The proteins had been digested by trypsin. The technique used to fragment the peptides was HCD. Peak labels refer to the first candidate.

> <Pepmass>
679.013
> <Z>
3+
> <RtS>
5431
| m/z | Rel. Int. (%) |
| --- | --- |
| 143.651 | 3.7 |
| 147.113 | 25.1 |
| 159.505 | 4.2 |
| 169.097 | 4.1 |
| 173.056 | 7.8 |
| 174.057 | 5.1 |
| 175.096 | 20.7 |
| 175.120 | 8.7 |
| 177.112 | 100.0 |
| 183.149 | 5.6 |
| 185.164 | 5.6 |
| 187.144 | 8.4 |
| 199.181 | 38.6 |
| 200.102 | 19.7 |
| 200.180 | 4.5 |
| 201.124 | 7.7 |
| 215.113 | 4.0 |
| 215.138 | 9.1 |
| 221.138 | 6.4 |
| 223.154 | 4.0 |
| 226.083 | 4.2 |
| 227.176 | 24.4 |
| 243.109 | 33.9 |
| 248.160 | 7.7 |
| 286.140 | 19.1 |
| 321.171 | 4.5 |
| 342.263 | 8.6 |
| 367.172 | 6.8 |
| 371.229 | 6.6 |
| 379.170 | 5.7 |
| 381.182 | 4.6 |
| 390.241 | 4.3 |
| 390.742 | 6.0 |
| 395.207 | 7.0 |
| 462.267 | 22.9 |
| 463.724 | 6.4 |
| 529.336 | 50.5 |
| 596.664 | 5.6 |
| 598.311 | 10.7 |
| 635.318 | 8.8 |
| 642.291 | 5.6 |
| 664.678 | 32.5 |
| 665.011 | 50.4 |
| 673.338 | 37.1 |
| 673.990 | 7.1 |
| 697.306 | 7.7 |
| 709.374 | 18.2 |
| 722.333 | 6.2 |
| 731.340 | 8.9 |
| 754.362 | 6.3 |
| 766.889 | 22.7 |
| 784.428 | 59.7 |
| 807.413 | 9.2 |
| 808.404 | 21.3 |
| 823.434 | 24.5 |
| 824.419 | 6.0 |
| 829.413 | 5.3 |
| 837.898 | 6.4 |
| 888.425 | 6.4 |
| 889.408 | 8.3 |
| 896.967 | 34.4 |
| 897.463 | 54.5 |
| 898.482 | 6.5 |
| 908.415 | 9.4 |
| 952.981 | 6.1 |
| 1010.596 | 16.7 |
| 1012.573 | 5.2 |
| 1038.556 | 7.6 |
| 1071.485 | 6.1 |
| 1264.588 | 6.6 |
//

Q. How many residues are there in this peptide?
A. 18 residues.

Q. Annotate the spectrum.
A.
147.113: y1
248.160: y2
529.336: y5
390.241: y7++
462.267: y9++
1038.556: y10
709.374: y13++
766.889: y14++
823.434: y15++
896.967: y16++
598.311: y16+++
243.109: b2
697.306: b12++
837.898: b15++
226.083: b2-NH3
215.113: a2
673.338: parent-NH3+++
286.140: internal IDG
897.463: y16++ 13C

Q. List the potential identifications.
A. (+43.01)-AQFLDHEIDGSHLPALTK
Conf.: confident